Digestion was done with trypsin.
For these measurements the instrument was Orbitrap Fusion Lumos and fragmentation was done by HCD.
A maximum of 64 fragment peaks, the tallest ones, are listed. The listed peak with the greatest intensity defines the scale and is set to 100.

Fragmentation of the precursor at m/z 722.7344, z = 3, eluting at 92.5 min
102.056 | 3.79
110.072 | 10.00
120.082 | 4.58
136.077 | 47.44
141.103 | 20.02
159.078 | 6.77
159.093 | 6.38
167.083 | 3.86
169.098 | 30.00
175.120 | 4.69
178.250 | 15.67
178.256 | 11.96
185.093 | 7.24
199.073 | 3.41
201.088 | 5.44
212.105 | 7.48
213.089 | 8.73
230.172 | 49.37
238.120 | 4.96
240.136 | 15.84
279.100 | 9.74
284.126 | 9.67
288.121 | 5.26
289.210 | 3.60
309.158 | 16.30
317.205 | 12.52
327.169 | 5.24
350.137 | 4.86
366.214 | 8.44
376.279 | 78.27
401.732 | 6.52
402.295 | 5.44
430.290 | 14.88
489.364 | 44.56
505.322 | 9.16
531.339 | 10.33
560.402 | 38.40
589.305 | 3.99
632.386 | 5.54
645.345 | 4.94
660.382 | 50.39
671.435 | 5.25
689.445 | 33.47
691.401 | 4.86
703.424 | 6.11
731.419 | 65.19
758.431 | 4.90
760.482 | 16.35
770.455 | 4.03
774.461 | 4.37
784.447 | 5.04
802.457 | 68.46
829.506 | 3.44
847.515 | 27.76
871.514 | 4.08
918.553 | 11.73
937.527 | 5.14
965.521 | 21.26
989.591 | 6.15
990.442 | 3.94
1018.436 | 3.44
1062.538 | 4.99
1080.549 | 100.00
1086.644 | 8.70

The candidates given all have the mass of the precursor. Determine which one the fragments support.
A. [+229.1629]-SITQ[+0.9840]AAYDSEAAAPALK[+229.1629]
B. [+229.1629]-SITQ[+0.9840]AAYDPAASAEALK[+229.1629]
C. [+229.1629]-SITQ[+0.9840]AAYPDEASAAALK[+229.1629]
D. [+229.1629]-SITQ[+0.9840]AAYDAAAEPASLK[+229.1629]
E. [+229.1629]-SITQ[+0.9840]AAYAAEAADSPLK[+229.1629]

B fits best. A count of matched b and y ions gives 12 for A, 17 for B, 11 for C, 11 for D and 9 for E.

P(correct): 0.99
Ion assignments: 102.056 [imm. E], 136.077 [imm. Y], 141.103 [int. PA-CO], 159.078 [int. AS], 169.098 [int. PA], 185.093 [int. DP-CO], 201.088 [int. Q[+0.9840]A], 213.089 [int. DP], 230.172 [tag ion], 240.136 [int. PAA], 279.100 [int. YD], 284.126 [int. DPA], 288.121 [int. SAE], 289.210 [a1], 317.205 [b1], 327.169 [int. PAAS], 350.137 [int. AYD], 376.279 [y1], 402.295 [a2], 430.290 [b2], 489.364 [y2], 531.339 [b3], 560.402 [y3], 632.386 [a4], 660.382 [b4], 671.435 [y4-H2O], 689.445 [y4], 703.424 [a5], 731.419 [b5], 760.482 [y5], 774.461 [a6], 784.447 [b6-H2O], 802.457 [b6], 829.506 [y6-H2O], 847.515 [y6], 918.553 [y7], 937.527 [a7], 965.521 [b7], 989.591 [y8], 1062.538 [b8-H2O], 1080.549 [b8], 1086.644 [y9]